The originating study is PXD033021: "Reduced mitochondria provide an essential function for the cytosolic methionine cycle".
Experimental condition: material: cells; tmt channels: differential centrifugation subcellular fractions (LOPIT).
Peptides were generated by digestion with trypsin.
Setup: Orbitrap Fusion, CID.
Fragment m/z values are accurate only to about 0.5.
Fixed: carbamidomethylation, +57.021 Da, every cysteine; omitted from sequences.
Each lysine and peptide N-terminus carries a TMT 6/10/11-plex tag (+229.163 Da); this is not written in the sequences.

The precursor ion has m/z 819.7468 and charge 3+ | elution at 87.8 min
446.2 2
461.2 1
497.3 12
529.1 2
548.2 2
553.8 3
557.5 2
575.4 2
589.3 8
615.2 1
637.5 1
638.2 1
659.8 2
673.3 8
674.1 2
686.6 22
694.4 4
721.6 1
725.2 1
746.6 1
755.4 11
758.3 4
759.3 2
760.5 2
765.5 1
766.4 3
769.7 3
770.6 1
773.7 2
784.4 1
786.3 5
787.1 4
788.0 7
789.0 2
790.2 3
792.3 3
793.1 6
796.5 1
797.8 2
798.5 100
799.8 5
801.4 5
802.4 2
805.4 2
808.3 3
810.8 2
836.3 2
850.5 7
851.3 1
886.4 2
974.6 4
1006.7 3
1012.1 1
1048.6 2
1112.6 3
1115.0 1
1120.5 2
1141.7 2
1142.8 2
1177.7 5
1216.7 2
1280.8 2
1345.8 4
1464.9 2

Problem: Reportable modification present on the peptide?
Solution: Yes (oxidation on M17).

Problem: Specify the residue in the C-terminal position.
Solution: Arginine, symbol R.

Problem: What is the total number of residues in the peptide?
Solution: The peptide has 19 residues.

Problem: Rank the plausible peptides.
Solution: SEFREDLAPAPEQPPEM(+15.99)LR
Probability correct: 99%

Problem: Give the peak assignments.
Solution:
446.2 b2
497.3 b6++
589.3 b8++
758.3 y6
759.3 y6 isotope
1006.7 y17++
1112.6 y9
1177.7 b8
1345.8 b10
1464.9 y13

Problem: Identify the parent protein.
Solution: Uncharacterized protein (PAPYR_4327, A0ABQ8UK46), residues 260 to 278 (not unique: other genes encoding it, 1).

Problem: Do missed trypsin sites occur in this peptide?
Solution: 1, on the C-terminal side of R4.

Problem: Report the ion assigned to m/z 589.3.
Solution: The peak at m/z 589.3 is the ion b8++, which here means the first 8 residues (SEFREDLA), charge 2+.

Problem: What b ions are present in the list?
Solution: b2, b6, b8 and b10.